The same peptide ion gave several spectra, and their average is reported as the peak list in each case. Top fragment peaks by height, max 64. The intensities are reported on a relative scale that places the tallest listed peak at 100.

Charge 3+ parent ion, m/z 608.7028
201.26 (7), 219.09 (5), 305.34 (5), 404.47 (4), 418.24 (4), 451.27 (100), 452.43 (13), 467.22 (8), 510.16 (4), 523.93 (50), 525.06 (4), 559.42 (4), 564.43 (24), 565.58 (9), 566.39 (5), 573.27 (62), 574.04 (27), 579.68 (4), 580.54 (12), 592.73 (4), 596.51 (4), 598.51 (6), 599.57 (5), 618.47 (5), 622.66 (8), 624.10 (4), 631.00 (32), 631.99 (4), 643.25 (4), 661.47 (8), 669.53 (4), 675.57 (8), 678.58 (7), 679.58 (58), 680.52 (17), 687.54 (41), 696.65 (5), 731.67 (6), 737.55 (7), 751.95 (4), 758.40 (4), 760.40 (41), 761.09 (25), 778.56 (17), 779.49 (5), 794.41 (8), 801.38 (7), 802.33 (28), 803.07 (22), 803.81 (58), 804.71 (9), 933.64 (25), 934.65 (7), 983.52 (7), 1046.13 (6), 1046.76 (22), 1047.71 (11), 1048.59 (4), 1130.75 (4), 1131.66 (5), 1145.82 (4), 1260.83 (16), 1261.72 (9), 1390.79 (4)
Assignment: (+304.21)-LAEISDLVDLK(+304.21) (confident, 99%)
Modifications: an iTRAQ 8-plex tag on the N-terminus and an iTRAQ 8-plex tag on K11
Cleavages seen: 7 of 10
Annotation:
m/z 451.27: y1
m/z 564.43: y2
m/z 679.58: y3
m/z 778.56: y4
m/z 618.47: b3
m/z 731.67: b4
m/z 933.64: b6
m/z 467.22: b6++
m/z 1046.76: b7
m/z 523.93: b7++
m/z 1145.82: b8
m/z 573.27: b8++
m/z 1260.83: b9
m/z 631.00: b9++
m/z 687.54: b10++
m/z 661.47: y3-H2O
m/z 678.58: b10-H2O++
m/z 452.43: y1 iso1
m/z 565.58: y2 iso1
m/z 680.52: y3 iso1
m/z 779.49: y4 iso1
m/z 934.65: b6 iso1
m/z 1047.71: b7 iso1
m/z 1261.72: b9 iso1

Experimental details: Species sampled: Arabidopsis thaliana. How were the ions fragmented? By CID. Fragment tolerance: 0.5 m/z.